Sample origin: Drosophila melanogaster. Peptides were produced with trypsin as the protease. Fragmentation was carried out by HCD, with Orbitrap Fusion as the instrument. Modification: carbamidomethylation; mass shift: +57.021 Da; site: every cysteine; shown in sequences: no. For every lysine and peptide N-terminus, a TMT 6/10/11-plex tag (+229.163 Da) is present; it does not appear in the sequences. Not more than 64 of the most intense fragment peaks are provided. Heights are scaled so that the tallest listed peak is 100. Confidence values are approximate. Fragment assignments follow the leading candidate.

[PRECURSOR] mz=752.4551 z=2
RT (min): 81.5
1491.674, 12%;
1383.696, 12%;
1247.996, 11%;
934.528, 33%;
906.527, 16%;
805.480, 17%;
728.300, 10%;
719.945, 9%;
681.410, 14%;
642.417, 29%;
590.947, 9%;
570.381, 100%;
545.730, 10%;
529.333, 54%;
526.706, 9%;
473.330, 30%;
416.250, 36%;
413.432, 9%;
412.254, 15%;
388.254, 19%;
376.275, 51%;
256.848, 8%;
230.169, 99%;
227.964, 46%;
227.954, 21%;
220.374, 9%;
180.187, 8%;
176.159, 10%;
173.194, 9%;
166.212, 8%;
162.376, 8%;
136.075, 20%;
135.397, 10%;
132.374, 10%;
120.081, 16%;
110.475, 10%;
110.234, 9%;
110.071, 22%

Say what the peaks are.
ion	m/z
y1 +K	376.275
y2 +P	473.330
y3 +P	570.381
b1 +W	416.250
b2 +L	529.333
b3 +L	642.417
b4 +Y	805.480
b5 +E	934.528
y4-H2O	681.410
a1	388.254
a5	906.527
imm. Y	136.075
tag ion	230.169

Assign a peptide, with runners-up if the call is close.
WLLYEPPK
Conf.: 99%

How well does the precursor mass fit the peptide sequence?
The deviation from the calculated m/z of 752.4524 is +3.6 ppm.